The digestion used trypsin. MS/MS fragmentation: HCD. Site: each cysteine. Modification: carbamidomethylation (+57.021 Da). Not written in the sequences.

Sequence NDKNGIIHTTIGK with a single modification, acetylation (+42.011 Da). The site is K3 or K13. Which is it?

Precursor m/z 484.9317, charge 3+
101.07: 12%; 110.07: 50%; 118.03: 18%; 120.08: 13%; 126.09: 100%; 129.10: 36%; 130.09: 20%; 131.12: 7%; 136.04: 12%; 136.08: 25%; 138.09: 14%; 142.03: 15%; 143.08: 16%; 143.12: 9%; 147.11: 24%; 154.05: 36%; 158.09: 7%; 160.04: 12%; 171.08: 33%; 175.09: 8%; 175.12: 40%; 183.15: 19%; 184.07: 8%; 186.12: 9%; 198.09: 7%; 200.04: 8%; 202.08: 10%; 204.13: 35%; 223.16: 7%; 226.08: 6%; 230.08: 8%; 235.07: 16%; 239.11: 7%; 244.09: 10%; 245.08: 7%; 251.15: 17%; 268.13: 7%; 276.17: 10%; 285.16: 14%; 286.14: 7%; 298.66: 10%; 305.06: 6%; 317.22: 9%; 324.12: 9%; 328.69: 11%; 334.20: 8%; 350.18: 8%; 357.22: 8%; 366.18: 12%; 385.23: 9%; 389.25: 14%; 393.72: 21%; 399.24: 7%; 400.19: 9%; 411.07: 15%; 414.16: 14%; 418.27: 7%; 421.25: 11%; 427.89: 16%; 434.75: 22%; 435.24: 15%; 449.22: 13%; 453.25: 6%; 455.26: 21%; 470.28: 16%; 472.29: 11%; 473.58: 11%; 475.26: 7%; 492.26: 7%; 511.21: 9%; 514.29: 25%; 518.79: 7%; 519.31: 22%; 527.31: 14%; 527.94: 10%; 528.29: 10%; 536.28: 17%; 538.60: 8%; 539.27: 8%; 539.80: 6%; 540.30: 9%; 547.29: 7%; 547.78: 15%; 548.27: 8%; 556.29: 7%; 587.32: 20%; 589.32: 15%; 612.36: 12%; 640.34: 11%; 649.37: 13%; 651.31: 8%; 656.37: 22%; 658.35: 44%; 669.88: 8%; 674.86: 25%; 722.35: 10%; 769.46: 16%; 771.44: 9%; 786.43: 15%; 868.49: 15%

The modification resides on K3; written in full, NDK[Acetyl]NGIIHTTIGK. The site that agrees with y1 at 147.11, y2 at 204.13 and y6 at 656.37 is K3 and not K13.

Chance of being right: 90%
Assignments: {"147.11": "y1", "204.13": "y2", "317.22": "y3", "418.27": "y4", "519.31": "y5", "656.37": "y6", "328.69": "y6(2+)", "769.46": "y7", "385.23": "y7(2+)", "470.28": "y9(2+)", "527.31": "y10(2+)", "612.36": "y11(2+)", "669.88": "y12(2+)", "230.08": "b2", "400.19": "b3", "129.10": "y1-H2O", "130.09": "y1-NH3", "186.12": "y2-H2O", "518.79": "y10-NH3(2+)", "202.08": "a2", "285.16": "internal NGI", "421.25": "internal GIIH", "455.26": "internal K[Acetyl]NGI", "110.07": "imm. H", "126.09": "imm. K(ac)-NH3", "143.12": "imm. K(ac)"}